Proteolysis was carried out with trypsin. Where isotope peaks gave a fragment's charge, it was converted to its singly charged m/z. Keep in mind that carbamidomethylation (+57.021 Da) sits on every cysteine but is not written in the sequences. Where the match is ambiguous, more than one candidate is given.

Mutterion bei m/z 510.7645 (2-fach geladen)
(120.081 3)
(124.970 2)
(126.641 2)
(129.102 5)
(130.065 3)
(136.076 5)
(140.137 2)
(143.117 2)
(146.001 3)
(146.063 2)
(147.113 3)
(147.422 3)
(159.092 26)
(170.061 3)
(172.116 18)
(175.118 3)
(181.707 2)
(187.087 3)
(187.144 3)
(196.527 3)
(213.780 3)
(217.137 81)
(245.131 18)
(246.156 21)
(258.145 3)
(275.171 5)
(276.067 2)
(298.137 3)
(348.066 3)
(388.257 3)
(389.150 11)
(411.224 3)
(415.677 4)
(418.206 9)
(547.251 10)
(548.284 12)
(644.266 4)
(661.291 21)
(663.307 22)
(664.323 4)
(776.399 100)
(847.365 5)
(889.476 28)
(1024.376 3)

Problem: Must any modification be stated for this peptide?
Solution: No modifications to list.

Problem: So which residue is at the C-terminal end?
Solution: The residue is lysine (K).

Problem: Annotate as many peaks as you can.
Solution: 147.113 (y1 +K); 275.171 (y2 +Q); 388.257 (y3 +L); 548.284 (y4 +C); 663.307 (y5 +D); 776.399 (y6 +I); 889.476 (y7 +I); 245.131 (b2 +MI); 129.102 (y1-H2O); 258.145 (y2-NH3); 217.137 (a2); 389.150 (int(IDC))

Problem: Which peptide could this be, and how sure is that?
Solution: MIIDCLQK (0.99)